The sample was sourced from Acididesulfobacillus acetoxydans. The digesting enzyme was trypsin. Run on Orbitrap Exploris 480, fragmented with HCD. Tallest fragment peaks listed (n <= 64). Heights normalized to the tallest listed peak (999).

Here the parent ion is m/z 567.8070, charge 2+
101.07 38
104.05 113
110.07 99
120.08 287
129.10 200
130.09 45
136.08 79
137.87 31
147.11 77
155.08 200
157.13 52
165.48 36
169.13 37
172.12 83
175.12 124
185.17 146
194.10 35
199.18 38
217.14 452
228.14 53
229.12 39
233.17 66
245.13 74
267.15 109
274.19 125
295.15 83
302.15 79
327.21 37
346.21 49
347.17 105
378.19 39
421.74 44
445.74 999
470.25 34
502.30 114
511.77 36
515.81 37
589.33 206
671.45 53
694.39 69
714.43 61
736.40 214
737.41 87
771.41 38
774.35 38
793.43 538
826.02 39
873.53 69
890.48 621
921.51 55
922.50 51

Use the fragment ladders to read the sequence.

The neutral mass of the precursor (m/z 567.8070, 2+) is 1133.599 Da.

y series read C-terminus first; origin at water plus a proton (19.018):
y1 175.12: +156.10 = R
y2 274.19: +99.07 = V
y4 502.30: +228.11 = a gap, perhaps D + L/I, or E + V, or M + P
y5 589.33: +87.03 = S
y6 736.40: +147.07 = F
y7 793.43: +57.03 = G
y8 890.48: +97.05 = P
MH+ minus the last y ion: 244.13 = a gap, perhaps F + P, or L/I + M

These steps get as far as <244.13>PGFS<228.11>VR, leaving the gaps open.

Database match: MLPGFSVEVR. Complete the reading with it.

244.13 Da is ML, whose residues add up to 244.125.
228.11 Da is VE, whose residues add up to 228.111.
The whole peptide comes to 1133.590 Da, against 1133.599 measured.

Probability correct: 0.99
Peak annotations: 445.74 (y8++), 890.48 (y8), 793.43 (y7), 217.14 (a2), 120.08 (F immonium), 736.40 (y6), 589.33 (y5), 155.08 (internal PG), 274.19 (y2), 175.12 (y1), 502.30 (y4), 104.05 (M immonium), 302.15 (internal PGF), 245.13 (b2), 229.12 (internal VE)